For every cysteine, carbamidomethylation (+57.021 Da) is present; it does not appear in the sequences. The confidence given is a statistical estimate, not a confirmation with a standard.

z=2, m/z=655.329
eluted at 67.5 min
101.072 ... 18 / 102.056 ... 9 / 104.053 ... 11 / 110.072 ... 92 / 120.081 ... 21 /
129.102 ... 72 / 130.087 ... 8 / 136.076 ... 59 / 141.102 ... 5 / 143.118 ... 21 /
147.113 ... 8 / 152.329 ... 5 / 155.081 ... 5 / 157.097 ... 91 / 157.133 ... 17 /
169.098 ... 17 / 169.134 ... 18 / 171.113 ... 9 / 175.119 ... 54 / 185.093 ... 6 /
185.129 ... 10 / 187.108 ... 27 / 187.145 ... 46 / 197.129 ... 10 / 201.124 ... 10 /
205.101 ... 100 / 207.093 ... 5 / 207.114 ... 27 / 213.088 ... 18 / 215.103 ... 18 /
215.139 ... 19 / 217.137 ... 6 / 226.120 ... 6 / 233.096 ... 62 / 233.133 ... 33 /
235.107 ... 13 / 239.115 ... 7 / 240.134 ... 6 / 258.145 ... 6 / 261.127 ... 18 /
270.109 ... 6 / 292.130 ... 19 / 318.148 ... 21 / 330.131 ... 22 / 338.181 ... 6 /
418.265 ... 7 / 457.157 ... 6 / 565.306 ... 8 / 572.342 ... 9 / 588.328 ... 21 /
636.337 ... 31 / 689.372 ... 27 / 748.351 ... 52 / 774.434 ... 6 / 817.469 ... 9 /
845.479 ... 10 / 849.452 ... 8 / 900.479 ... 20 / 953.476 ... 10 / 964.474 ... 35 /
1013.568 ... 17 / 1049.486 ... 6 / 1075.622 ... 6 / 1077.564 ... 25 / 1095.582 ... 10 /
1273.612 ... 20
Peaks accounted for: y1 +K 147.11; y4 +SLA 418.27; y5 +M(ox) 565.31; y6 +A 636.34; y8 +NV 849.45; y9 +D 964.47; y10 +I 1077.56; b2 +TM 233.10; y1-H2O 129.10; y1-NH3 130.09; y2-NH3 201.12; y6-CH4SO 572.34; y9-CH4SO 900.48; y10-CH4SO 1013.57; a2 205.10; VAM(ox) internal 318.15; M immonium 104.05
Interpretation: TMIDNVAM(ox)SLAK
Confidence: firm, 99%
Modified residues: oxidation on M8; Molecular formula: C54H96N14O19S2; Intensity explained: 32%; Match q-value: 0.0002; Neutral mass: 1308.643 Da

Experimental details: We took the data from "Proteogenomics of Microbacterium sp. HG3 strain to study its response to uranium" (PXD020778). This one is from Microbacterium sp. Sample details: strain: HG3. Enzyme: trypsin. The mass spectrometer was Q Exactive HF.